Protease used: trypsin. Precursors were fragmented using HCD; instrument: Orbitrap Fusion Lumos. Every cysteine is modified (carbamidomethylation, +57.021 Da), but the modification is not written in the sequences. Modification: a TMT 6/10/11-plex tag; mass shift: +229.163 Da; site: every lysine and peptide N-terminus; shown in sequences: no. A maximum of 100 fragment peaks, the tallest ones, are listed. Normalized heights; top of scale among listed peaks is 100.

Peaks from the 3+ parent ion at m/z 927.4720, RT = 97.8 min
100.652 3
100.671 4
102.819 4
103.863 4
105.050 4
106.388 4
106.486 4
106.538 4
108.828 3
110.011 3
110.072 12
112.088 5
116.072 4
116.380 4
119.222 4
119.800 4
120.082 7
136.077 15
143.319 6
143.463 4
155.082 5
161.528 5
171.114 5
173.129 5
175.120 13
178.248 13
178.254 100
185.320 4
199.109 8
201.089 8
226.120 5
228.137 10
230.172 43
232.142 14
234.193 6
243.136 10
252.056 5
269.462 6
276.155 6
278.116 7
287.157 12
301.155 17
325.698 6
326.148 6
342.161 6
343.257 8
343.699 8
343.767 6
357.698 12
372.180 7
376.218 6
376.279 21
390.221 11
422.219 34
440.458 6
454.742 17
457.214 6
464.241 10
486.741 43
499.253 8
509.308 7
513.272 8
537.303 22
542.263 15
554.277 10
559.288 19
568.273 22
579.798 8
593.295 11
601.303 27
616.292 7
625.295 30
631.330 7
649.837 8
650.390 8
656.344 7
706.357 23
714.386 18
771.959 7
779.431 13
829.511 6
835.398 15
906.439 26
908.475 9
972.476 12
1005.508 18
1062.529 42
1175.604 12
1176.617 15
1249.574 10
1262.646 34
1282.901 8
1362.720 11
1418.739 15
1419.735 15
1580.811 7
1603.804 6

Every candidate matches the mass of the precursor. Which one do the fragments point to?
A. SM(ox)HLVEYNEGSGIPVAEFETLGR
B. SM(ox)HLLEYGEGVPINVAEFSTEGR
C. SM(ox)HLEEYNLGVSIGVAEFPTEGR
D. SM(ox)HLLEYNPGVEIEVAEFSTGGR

The answer is C. Matched ions (b and y): 7 for A, 8 for B, 22 for C and 7 for D.

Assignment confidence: firm, 99%
Peaks accounted for: [(110.072, "Imm-H"), (112.088, "Imm-R-NH3"), (120.082, "Imm-F"), (136.077, "Imm-Y"), (171.114, "internal-LG"), (175.120, "y1"), (199.109, "internal-PT"), (201.089, "internal-AE"), (228.137, "internal-NL"), (230.172, "cleaved tag"), (232.142, "y2"), (243.136, "internal-LE"), (278.116, "internal-YN"), (301.155, "b3(2+)"), (357.698, "b4(2+)"), (372.180, "internal-LEE"), (422.219, "b5(2+)"), (464.241, "b2"), (486.741, "b6(2+)"), (537.303, "b3-CH4SO"), (542.263, "y5-NH3"), (559.288, "y5"), (568.273, "b7(2+)"), (579.798, "y11-NH3(2+)"), (601.303, "b3"), (616.292, "b8-H2O(2+)"), (625.295, "b8(2+)"), (650.390, "b4-CH4SO"), (706.357, "y6"), (714.386, "b4"), (779.431, "b5-CH4SO"), (835.398, "y7"), (906.439, "y8"), (908.475, "b6-CH4SO"), (972.476, "b6"), (1005.508, "y9"), (1062.529, "y10"), (1175.604, "y11"), (1176.617, "y11 M+1"), (1249.574, "b8"), (1262.646, "y12"), (1418.739, "y14"), (1419.735, "y14 M+1")]